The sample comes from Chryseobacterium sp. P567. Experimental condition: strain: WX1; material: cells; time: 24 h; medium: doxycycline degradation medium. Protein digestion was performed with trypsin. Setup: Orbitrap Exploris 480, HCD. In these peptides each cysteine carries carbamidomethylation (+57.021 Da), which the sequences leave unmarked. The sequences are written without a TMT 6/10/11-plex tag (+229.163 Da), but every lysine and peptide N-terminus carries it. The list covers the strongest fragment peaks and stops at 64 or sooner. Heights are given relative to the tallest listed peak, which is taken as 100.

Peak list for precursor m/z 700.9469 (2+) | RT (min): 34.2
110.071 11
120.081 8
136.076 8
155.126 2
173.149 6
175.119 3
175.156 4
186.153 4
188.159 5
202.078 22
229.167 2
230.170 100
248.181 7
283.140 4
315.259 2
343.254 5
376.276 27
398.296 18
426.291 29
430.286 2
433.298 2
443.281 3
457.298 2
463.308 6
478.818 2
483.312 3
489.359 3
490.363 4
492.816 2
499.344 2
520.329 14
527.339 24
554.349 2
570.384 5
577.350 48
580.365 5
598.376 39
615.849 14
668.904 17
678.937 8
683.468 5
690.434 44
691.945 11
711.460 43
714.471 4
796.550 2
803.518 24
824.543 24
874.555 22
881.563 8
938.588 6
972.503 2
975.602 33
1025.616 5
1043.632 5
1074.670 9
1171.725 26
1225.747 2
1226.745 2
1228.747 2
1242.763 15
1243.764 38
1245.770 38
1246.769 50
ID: PVTAILGGSK (confident, 99%)
Modified residues: only the fixed ones
Formula: C58[13C]8H115N13[15N]2O17
Monoisotopic mass: 1399.8804 Da
Backbone bonds with an ion: 9 of 9
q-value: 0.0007
Observed mass: 1399.879 Da
Fragment ions:
110.071 11 ?
120.081 8 ?
136.076 8 ?
155.126 2 ?
173.149 6 ?
175.119 3 ?
175.156 4 ?
186.153 4 ?
188.159 5 ?
202.078 22 ?
229.167 2 ?
230.170 100 whole tag
248.181 7 ?
283.140 4 ?
315.259 2 ?
343.254 5 ?
376.276 27 y1
398.296 18 a2
426.291 29 b2
430.286 2 ?
433.298 2 ?
443.281 3 ?
457.298 2 ?
463.308 6 y2
478.818 2 ?
483.312 3 ?
489.359 3 ?
490.363 4 ?
492.816 2 ?
499.344 2 a3
520.329 14 y3
527.339 24 b3
554.349 2 ?
570.384 5 a4
577.350 48 y4
580.365 5 b4-18
598.376 39 b4
615.849 14 ?
668.904 17 ?
678.937 8 ?
683.468 5 a5
690.434 44 y5
691.945 11 p-18^2+
711.460 43 b5
714.471 4 ?
796.550 2 a6
803.518 24 y6
824.543 24 b6
874.555 22 y7
881.563 8 b7
938.588 6 b8
972.503 2 ?
975.602 33 y8
1025.616 5 b9
1043.632 5 ?
1074.670 9 y9
1171.725 26 ?
1225.747 2 ?
1226.745 2 ?
1228.747 2 ?
1242.763 15 ?
1243.764 38 ?
1245.770 38 ?
1246.769 50 ?